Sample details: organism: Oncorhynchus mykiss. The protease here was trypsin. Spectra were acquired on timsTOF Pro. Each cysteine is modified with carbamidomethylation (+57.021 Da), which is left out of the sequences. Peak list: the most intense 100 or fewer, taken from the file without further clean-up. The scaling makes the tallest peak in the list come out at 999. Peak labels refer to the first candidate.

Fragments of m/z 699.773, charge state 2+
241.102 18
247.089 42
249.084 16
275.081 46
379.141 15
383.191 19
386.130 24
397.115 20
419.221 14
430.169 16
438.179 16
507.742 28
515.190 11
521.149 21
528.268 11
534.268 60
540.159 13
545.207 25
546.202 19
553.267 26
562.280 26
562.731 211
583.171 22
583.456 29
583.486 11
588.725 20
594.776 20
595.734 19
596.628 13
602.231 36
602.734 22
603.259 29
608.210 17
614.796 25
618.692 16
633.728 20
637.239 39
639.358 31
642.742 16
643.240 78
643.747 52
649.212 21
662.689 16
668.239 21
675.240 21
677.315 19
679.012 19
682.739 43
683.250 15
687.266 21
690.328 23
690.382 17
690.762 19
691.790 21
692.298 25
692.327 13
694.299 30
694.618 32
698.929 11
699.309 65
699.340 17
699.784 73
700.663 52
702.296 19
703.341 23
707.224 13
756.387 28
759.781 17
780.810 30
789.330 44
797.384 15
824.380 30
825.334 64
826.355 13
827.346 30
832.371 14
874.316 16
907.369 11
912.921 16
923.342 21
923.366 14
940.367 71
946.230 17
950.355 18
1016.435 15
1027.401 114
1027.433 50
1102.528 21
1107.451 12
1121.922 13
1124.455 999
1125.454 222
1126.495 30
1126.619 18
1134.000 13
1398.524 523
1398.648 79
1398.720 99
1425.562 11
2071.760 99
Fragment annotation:
y4	534.268
y5	694.299
y6	825.334
y7	940.367
y8	1027.401
y9	1124.455
y9^2	562.731
y10^2	642.742
b2	275.081
y7-NH3	923.342
y10-H2O^2	633.728
a2	247.089
precursor-H2O^2	690.762
precursor	1398.524
y9 M+1	1125.454
Sequences that fit:
- NCPSDMCDMLR | 0.90
Molecular formula: C52H87N17O20S4
Bond coverage: 7 of 10
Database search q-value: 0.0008
Order not fixed by the main ion series: D8-R11